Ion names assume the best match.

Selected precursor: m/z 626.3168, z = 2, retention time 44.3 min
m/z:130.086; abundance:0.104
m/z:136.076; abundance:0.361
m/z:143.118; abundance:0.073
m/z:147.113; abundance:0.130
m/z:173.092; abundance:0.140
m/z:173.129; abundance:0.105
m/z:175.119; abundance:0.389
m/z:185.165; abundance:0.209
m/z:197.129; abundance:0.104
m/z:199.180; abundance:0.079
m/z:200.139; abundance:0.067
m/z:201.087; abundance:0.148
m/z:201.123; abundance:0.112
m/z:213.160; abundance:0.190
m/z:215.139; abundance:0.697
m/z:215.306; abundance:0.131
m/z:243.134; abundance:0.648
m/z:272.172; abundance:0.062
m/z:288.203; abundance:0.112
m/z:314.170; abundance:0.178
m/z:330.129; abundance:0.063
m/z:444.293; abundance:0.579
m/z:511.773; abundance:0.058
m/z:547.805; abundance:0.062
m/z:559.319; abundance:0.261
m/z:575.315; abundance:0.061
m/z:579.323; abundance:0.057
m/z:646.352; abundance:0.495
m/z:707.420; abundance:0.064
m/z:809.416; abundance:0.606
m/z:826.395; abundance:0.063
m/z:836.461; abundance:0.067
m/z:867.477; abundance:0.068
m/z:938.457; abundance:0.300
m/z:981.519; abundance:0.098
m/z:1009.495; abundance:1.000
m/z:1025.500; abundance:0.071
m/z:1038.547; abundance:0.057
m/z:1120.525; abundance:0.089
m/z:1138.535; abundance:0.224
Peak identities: 136.076 immonium Y, 173.092 internal EA-CO, 175.119 y1, 185.165 internal VL-CO, 201.087 internal EA, 213.160 internal VL, 215.139 a2, 243.134 b2, 288.203 y2, 314.170 b3, 330.129 internal EAE, 444.293 y4, 559.319 y5, 646.352 y6, 809.416 y7, 938.457 y8, 1009.495 y9, 1120.525 y10-H2O, 1138.535 y10
Peptide matches:
* IEAEYSDGVLR	99%
Molecular formula: C54H86N14O20
Calculated mass: 1250.6143 Da
Backbone bonds with an ion: 9 of 10
Order not shown by the fragments: G8-V9

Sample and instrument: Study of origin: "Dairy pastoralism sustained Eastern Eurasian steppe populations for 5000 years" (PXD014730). Conditions of this sample: organism: Homo sapiens (ancient); material: dental calculus; extract: demineralized, SP3 protein extraction. The enzyme used for digestion was trypsin. For these measurements the instrument was Q Exactive.